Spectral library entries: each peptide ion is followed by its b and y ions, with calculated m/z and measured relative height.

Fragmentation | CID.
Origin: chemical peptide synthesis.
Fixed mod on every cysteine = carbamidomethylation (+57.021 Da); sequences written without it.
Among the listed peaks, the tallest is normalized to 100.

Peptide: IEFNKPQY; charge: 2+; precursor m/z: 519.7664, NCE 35
<pre>
182.081=5 y1;
243.134=44 b2;
390.202=7 b3;
398.703=4 y6^2+;
407.193=10 y3;
429.229=10 b7^2+;
463.224=2 y7^2+;
504.245=3 b4;
535.287=4 y4;
632.340=4 b5;
649.330=14 y5;
796.399=100 y6;
857.452=11 b7;
925.441=6 y7
</pre>

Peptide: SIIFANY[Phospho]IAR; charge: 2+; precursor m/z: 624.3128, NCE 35
<pre>
201.123=9 b2;
246.156=5 y2;
314.207=22 b3;
359.240=6 y3;
461.276=11 b4;
467.713=12 y7^2+;
524.255=100 y8^2+;
532.313=10 b5;
580.797=3 y9^2+;
602.270=17 y4;
646.356=2 b6;
716.313=28 y5;
787.350=48 y6;
889.386=4 b7;
934.418=79 y7;
1002.470=6 b8;
1047.502=15 y8;
1073.507=9 b9
</pre>

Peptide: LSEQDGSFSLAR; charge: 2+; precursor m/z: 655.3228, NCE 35
<pre>
201.123=3 b2;
246.156=20 y2;
330.166=5 b3;
359.240=19 y3;
426.714=2 y8^2+;
446.272=62 y4;
458.225=15 b4;
490.743=12 y9^2+;
555.265=41 y10^2+;
573.251=42 b5;
593.341=59 y5;
598.781=29 y11^2+;
630.273=4 b6;
680.373=25 y6;
717.305=10 b7;
737.394=100 y7;
852.421=94 y8;
864.373=10 b8;
951.405=5 b9;
980.480=56 y9;
1064.490=8 b10;
1109.522=17 y10;
1135.527=7 b11;
1196.554=8 y11
</pre>

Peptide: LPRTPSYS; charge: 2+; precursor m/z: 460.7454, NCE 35
<pre>
211.144=22 b2;
269.113=12 y2;
326.692=1 b6^2+;
356.145=53 y3;
404.203=91 y7^2+;
408.224=54 b7^2+;
453.198=4 y4;
468.293=2 b4;
554.246=1 y5;
652.378=16 b6;
710.347=100 y6;
807.400=7 y7;
815.441=17 b7
</pre>

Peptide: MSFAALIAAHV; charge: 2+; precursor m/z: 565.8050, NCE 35
<pre>
219.080=7 b2;
255.145=12 y2;
326.182=27 y3;
347.716=16 y7^2+;
366.148=10 b3;
397.219=81 y4;
437.185=19 b4;
456.769=17 y9^2+;
500.285=7 y10^2+;
507.265=100 b10^2+;
508.222=98 b5;
510.303=65 y5;
621.307=36 b6;
623.388=55 y6;
694.425=51 y7;
734.391=45 b7;
765.462=29 y8;
805.428=28 b8;
876.465=9 b9;
912.530=34 y9;
999.562=13 y10;
1013.524=10 b10
</pre>

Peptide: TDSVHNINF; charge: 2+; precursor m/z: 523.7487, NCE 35
<pre>
166.086=19 y1;
217.082=14 b2;
270.624=2 b5^2+;
280.129=37 y2;
304.114=2 b3;
322.661=1 y5^2+;
384.188=5 b7^2+;
393.213=5 y3;
403.182=1 b4;
415.711=5 y7^2+;
441.209=100 b8^2+;
473.225=1 y8^2+;
507.256=25 y4;
540.241=5 b5;
644.315=6 y5;
654.284=7 b6;
743.383=2 y6;
767.368=73 b7;
830.416=19 y7;
881.411=57 b8
</pre>